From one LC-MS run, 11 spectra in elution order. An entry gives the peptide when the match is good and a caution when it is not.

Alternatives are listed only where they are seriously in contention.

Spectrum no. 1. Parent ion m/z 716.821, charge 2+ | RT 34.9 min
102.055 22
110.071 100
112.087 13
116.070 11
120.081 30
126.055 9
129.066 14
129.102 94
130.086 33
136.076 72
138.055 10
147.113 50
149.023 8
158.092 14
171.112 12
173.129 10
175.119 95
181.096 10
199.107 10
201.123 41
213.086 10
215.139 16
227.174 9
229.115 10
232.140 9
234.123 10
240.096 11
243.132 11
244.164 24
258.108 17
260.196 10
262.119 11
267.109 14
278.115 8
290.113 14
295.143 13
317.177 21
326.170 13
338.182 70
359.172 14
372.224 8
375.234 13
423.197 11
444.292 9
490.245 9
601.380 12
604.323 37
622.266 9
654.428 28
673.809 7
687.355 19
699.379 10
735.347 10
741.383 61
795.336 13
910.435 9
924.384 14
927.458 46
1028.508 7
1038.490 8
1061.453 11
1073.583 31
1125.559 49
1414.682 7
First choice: EQIHEMNPDYR isolated at M+1 - 0.98
Bond coverage: 6 of 10 | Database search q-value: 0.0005 | Organism: Schistosoma mansoni
Explained peaks:
| m/z | ion |
|---|---|
| 102.06 | a1 |
| 110.07 | imm(H) |
| 112.09 | imm(R-NH3) |
| 136.08 | imm(Y) |
| 158.09 | y1-NH3 |
| 175.12 | y1 |
| 240.10 | b2-H2O |
| 258.11 | b2 |
| 338.18 | y2 |
| 490.25 | b4-H2O |
| 795.34 | y6 |
| 924.38 | y7 |
| 1061.45 | y8 |

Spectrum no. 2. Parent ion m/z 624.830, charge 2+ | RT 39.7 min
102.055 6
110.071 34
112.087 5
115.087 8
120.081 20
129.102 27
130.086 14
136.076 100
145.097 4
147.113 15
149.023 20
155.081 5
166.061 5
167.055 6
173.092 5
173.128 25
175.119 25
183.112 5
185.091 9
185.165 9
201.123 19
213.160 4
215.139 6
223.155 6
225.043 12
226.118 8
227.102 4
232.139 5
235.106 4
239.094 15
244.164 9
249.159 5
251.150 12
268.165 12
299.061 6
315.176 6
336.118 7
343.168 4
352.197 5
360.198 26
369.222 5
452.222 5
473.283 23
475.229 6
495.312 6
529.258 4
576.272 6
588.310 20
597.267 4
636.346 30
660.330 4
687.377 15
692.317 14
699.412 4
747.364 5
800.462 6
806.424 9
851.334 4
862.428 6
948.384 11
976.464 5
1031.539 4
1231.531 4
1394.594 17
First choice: LHHISPGDFPK isolated at M+1 - 0.65 or another sequence or form - 0.35
Explained peaks:
| m/z | ion |
|---|---|
| 110.07 | imm(H) |
| 120.08 | imm(F) |
| 129.10 | y1-H2O |
| 130.09 | y1-NH3 |
| 147.11 | y1 |
| 223.16 | a2 |
| 244.16 | y2 |
| 251.15 | b2 |
| 660.33 | y6 |
| 747.36 | y7 |

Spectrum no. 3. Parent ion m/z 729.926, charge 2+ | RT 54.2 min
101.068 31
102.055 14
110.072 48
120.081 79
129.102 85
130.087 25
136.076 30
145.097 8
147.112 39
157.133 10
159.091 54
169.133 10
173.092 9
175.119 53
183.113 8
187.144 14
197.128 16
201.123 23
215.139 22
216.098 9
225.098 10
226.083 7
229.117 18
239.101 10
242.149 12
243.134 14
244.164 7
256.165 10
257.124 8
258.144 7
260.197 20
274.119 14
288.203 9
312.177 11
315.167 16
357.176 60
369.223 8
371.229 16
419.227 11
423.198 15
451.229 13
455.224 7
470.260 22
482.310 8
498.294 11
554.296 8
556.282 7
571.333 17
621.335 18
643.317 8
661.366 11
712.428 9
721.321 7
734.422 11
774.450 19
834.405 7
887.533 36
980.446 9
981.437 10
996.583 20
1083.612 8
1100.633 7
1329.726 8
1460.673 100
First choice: KGTANVLIASSVAAR isolated at M+1 - 0.90
Bond coverage: 7 of 14 | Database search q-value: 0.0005
Explained peaks:
| m/z | ion |
|---|---|
| 175.12 | y1 |
| 455.22 | b5-NH3 |
| 554.30 | b6-NH3 |
| 571.33 | b12 2+ |
| 661.37 | y7 |
| 774.45 | y8 |
| 887.53 | y9 |
| 1083.61 | y11-NH3 |
| 1100.63 | y11 |
| 1329.73 | y14 |

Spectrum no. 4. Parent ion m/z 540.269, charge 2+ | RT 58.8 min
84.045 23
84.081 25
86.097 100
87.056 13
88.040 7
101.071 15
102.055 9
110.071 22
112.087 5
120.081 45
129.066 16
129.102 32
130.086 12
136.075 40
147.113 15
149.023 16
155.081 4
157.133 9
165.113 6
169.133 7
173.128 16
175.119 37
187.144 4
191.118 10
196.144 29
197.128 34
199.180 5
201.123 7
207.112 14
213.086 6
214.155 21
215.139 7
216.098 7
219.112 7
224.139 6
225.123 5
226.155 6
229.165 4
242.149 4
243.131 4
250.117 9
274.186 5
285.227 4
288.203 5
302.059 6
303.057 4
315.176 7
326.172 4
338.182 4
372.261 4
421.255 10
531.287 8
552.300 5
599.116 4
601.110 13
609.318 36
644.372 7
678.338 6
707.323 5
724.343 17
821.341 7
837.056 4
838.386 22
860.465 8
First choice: QINN(deam)GMFVR - 0.99
Bond coverage: 7 of 8 | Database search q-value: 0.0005
Explained peaks:
| m/z | ion |
|---|---|
| 84.05 | imm(Q-NH3) |
| 86.10 | imm(L/I) |
| 87.06 | imm(N) |
| 101.07 | a1 |
| 112.09 | imm(R-NH3) |
| 120.08 | imm(F) |
| 175.12 | y1 |
| 214.16 | a2 |
| 224.14 | b2-H2O |
| 225.12 | b2-NH3 |
| 242.15 | b2 |
| 274.19 | y2 |
| 338.18 | b3-H2O |
| 421.26 | y3 |
| 552.30 | y4 |
| 609.32 | y5 |
| 707.32 | y6-NH3 |
| 724.34 | y6 |
| 838.39 | y7 |

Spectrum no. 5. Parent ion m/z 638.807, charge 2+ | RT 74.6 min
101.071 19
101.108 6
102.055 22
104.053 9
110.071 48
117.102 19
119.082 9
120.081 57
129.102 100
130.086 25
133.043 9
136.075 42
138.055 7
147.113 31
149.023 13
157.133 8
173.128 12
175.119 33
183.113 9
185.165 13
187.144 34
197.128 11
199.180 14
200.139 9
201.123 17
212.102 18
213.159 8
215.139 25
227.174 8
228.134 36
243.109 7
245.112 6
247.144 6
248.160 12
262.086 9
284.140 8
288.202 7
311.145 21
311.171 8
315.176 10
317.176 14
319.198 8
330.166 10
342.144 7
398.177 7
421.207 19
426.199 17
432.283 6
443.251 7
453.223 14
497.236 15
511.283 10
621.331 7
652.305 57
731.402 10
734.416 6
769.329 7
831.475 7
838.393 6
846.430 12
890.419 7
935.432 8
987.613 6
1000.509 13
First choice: VQNPWPNVDAH - 0.70 or another sequence or form - 0.30
Explained peaks:
| m/z | ion |
|---|---|
| 101.07 | imm(Q) |
| 110.07 | imm(H) |
| 200.14 | a2 |
| 228.13 | b2 |
| 342.14 | y3 |
| 652.31 | y6 |
| 838.39 | y7 |
| 935.43 | y8 |

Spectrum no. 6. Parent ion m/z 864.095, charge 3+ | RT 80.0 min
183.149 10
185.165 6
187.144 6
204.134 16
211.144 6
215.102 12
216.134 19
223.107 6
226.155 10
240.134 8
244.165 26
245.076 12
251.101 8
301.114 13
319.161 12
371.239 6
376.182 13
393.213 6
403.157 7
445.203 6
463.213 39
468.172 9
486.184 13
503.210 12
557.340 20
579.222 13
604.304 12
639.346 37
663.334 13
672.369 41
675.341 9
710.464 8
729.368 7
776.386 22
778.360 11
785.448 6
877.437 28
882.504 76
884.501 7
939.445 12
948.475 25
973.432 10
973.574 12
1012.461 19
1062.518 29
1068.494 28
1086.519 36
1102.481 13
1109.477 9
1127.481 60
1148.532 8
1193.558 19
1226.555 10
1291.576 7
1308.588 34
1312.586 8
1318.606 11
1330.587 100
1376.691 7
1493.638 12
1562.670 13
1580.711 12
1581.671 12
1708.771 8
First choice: EDFPNRVDELDYSKPIDGQKPK - 0.99
Bond coverage: 10 of 21 | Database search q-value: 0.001 | Organism: Schistosoma mansoni
Explained peaks:
| m/z | ion |
|---|---|
| 226.16 | y2-H2O |
| 244.17 | y2 |
| 245.08 | b2 |
| 301.11 | DGQ internal |
| 557.34 | y5 |
| 639.35 | PIDGQK internal |
| 672.37 | y6 |
| 785.45 | y7 |
| 882.50 | y8 |
| 973.43 | b8 |
| 1102.48 | b9 |
| 1312.59 | b11-H2O |
| 1330.59 | b11 |
| 1493.64 | b12 |
| 1562.67 | b13-H2O |
| 1708.77 | b14 |

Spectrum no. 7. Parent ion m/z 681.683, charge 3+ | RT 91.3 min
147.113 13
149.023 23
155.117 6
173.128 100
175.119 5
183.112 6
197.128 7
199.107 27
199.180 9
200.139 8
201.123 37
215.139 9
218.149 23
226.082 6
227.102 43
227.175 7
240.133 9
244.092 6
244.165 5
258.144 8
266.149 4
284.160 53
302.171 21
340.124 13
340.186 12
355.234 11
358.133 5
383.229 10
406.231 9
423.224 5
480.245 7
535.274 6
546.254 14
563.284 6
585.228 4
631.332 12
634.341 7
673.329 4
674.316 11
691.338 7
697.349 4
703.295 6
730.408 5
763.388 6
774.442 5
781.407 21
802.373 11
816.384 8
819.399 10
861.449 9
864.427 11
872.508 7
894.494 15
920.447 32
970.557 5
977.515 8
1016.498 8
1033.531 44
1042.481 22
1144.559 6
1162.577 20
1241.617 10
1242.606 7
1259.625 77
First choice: TISTAHRNIPTSNIQM(ox)NK isolated at M+1 - 0.20 or TISTAHRNIPTSNIQM(ox)N(deam)K - 0.15 or TISTAHRN(deam)IPTSNIQM(ox)NK - 0.05 or another sequence or form - 0.60
Explained peaks (best match):
| m/z | ion |
|---|---|
| 147.11 | y1 |
| 197.13 | b2-H2O |
| 215.14 | b2 |
| 284.16 | b3-H2O |
| 302.17 | b3 |
| 631.33 | b12-H2O 2+ |
| 864.43 | b8-NH3 |
| 977.52 | b9-NH3 |
| 1144.56 | y10-NH3 |

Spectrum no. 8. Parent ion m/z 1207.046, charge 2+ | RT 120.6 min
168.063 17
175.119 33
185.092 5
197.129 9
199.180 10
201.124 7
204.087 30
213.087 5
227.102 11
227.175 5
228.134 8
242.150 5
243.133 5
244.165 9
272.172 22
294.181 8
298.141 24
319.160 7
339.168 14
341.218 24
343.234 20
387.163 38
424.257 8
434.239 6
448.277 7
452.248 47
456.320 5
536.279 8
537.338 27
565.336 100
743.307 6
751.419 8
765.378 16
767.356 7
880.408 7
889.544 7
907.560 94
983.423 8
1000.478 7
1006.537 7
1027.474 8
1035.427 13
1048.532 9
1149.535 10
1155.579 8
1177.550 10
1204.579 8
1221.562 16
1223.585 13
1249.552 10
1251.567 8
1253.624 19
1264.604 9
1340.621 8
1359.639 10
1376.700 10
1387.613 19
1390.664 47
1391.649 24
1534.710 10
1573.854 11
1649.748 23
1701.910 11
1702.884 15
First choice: RDDMPQEYTLHFN(deam)GMESLTK - 0.90
Bond coverage: 8 of 19 | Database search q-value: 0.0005
Explained peaks:
| m/z | ion |
|---|---|
| 343.23 | y3-H2O |
| 387.16 | b3 |
| 448.28 | y4 |
| 743.31 | b6 |
| 765.38 | y7 |
| 767.36 | b12 2+ |
| 880.41 | y8 |
| 983.42 | b16 2+ |
| 1027.47 | y9 |
| 1035.43 | b8 |
| 1221.56 | a10 |
| 1249.55 | b10 |

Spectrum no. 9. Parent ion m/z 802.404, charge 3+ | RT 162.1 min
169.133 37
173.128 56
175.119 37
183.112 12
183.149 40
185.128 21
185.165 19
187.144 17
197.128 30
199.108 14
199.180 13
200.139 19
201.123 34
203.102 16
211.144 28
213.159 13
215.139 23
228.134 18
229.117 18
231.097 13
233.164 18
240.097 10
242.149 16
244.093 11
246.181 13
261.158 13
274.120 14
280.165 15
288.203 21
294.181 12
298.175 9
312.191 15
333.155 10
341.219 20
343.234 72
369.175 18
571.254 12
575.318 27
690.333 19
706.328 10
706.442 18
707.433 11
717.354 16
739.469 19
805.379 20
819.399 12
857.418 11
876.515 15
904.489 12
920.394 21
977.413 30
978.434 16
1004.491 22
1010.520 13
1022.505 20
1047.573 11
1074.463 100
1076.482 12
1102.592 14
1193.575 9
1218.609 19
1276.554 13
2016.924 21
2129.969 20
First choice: none found

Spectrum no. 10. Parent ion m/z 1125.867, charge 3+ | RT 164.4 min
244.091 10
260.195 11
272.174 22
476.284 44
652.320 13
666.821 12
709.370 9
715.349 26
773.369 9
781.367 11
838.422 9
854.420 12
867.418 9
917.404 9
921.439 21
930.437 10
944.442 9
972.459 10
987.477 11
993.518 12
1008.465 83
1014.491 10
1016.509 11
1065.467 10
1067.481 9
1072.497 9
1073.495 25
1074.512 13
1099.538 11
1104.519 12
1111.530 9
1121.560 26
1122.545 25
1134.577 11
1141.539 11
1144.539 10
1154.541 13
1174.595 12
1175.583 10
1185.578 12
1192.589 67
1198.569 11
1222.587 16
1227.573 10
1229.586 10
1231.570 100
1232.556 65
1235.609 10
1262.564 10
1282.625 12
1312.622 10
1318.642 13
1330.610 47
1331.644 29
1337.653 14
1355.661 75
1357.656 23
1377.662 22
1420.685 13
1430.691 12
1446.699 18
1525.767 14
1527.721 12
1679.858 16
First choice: SLHGHNHFVSDVVMSSDGLYALSGSWDSTLR isolated at M+1 - 0.90
Bond coverage: 11 of 30 | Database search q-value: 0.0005
Explained peaks:
| m/z | ion |
|---|---|
| 476.28 | y4 |
| 715.35 | b13 2+ |
| 921.44 | y8 |
| 930.44 | b8 |
| 1008.47 | y9 |
| 1014.49 | y19-NH3 2+ |
| 1104.52 | y10-NH3 |
| 1121.56 | y10 |
| 1174.60 | y11-H2O |
| 1175.58 | y11-NH3 |
| 1192.59 | y11 |
| 1227.57 | b23 2+ |
| 1231.57 | b11 |
| 1312.62 | b12-H2O |
| 1330.61 | b12 |
| 1337.65 | y12-H2O |
| 1355.66 | y12 |
| 1525.77 | y14 |

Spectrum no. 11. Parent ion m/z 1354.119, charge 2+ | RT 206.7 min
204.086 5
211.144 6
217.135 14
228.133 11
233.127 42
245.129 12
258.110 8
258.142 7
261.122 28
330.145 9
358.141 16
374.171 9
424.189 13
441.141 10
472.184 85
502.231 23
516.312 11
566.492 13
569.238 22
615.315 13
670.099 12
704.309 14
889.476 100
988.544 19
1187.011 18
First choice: C(pyrocam)TLNPYYNESFAFEVPFEQIQK - 0.40 or another sequence or form - 0.60
Explained peaks:
| m/z | ion |
|---|---|
| 217.14 | PF-CO internal |
| 228.13 | LN internal |
| 233.13 | PY-CO internal |
| 245.13 | PF internal |
| 258.11 | EQ internal |
| 258.14 | y2-NH3 |
| 261.12 | PY internal |
| 330.15 | a3 |
| 358.14 | b3 |
| 374.17 | PFE internal |
| 472.18 | b4 |
| 502.23 | PFEQ internal |
| 516.31 | y4 |
| 569.24 | b5 |
| 615.32 | PFEQI internal |
| 889.48 | y7 |
| 988.54 | y8 |

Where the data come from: The sample is from Schistosoma mansoni. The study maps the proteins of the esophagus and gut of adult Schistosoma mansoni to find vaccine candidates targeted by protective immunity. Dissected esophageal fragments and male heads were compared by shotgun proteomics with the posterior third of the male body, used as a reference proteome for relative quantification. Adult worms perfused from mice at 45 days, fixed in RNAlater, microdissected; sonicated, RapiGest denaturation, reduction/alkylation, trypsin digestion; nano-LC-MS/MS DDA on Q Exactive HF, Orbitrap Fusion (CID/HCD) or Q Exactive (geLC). Sample conditions: material: male head; time: adult, 45 days after mouse infection; sex: male. The proteins were cleaved with trypsin.